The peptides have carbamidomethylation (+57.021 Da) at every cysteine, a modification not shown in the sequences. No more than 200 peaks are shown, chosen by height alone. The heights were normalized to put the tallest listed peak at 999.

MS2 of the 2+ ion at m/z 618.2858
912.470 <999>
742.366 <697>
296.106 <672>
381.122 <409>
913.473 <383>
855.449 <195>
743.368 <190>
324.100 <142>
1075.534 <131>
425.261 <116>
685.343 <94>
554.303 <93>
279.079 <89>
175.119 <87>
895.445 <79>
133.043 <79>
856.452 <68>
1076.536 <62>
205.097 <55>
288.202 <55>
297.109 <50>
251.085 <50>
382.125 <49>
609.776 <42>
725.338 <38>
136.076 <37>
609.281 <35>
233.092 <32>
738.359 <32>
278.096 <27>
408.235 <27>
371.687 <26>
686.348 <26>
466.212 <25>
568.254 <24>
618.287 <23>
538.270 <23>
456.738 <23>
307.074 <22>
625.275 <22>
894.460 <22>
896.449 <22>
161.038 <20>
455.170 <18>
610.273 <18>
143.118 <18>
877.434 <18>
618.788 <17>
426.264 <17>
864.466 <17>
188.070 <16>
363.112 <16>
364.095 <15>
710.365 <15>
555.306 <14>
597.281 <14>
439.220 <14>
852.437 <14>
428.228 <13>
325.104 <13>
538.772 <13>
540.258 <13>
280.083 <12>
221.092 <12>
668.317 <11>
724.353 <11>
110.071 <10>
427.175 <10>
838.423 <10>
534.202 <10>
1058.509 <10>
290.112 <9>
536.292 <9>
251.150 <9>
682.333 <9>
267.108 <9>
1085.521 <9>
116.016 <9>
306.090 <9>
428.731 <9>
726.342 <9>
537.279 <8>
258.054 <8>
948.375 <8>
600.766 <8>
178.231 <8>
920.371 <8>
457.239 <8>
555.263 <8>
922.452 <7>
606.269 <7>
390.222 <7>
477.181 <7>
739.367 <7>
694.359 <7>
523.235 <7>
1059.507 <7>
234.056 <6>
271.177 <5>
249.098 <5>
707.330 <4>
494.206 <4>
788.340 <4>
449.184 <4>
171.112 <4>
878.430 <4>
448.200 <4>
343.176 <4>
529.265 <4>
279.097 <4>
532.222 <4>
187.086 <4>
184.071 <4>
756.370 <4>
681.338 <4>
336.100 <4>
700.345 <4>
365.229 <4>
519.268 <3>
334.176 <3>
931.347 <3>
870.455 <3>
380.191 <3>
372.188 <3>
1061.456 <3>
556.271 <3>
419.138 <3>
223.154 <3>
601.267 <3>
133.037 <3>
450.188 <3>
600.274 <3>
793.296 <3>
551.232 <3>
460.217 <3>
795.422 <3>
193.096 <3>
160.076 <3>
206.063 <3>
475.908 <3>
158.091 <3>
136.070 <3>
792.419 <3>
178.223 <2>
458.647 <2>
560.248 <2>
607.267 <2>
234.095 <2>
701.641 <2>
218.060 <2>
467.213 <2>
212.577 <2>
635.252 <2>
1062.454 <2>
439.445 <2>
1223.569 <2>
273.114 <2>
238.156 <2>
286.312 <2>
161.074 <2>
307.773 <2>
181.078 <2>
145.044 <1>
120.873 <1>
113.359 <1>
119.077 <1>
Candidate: CYGLGMEHLR (confidence 99%)
Chemical formula: C52H82N16O15S2; Calculated mass: 1234.5587 Da; Bonds covered: 9 of 9; From protein: Receptor tyrosine-protein kinase erbB-2 (ERBB2, P04626); Observed mass: 1234.557 Da; Stretches of unproven order: none
Ions assigned:
y_1 +R 175.119
y_2 +L 288.202
y_3 +H 425.261
y_4 +E 554.303
y_5 +M 685.343
y_5++ 343.176
y_6 +G 742.366
y_6++ 371.687
y_7 +L 855.449
y_7++ 428.228
y_8 +G 912.470
y_8++ 456.738
y_9 +Y 1075.534
y_9++ 538.270
b_2 +CY 324.100
b_3 +G 381.122
b_4 +L 494.206
b_5 +G 551.232
b_8 +MEH 948.375
b_9 +L 1061.456
y_1-NH3 158.091
y_2-NH3 271.177
y_3-NH3 408.235
y_4-H2O 536.292
y_4-NH3 537.279
y_5-NH3 668.317
y_6-H2O 724.353
y_6-NH3 725.338
y_7-NH3 838.423
y_8-H2O 894.460
y_8-NH3 895.445
y_9-NH3 1058.509
y_9-H2O++ 529.265
b_2-H2O 306.090
b_3-H2O 363.112
b_7-H2O 793.296
a_1 133.043
a_2 296.106
a_4 466.212
a_5 523.235
a_8 920.371
parent-H2O++ 609.281
parent-NH3++ 609.776
parent++ 618.287
internal GL-CO 143.118
internal GL 171.112
internal YG-CO 193.096
internal YG 221.092
internal HL-CO 223.154
internal EH-H2O 249.098
internal HL 251.150
internal EH 267.108
internal YGL 334.176
internal EHL 380.191
internal GMEH 455.170
Imm-H 110.071
Imm-Y 136.076
a_2 M+1 297.109
b_2 M+1 325.104
y_6++ M+1 372.188
b_3 M+1 382.125
y_3 M+1 426.264
y_7++ M+1 428.731
y_8++ M+1 457.239
a_4 M+1 467.213
y_9++ M+1 538.772
y_4 M+1 555.306
parent-NH3++ M+1 610.273
parent++ M+1 618.788
y_5 M+1 686.348
y_6-NH3 M+1 726.342
y_6 M+1 743.368
y_7 M+1 856.452
y_8-NH3 M+1 896.449
y_8 M+1 913.473
y_9-NH3 M+1 1059.507
b_9 M+1 1062.454
y_9 M+1 1076.536

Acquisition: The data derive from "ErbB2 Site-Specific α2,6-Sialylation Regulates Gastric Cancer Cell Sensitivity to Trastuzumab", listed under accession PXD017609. Sample: Homo sapiens. Sample conditions: material: ErbB2 immunoprecipitate, gel band. Cleaved with trypsin. Fragmentation was carried out by HCD, with Orbitrap Fusion as the instrument.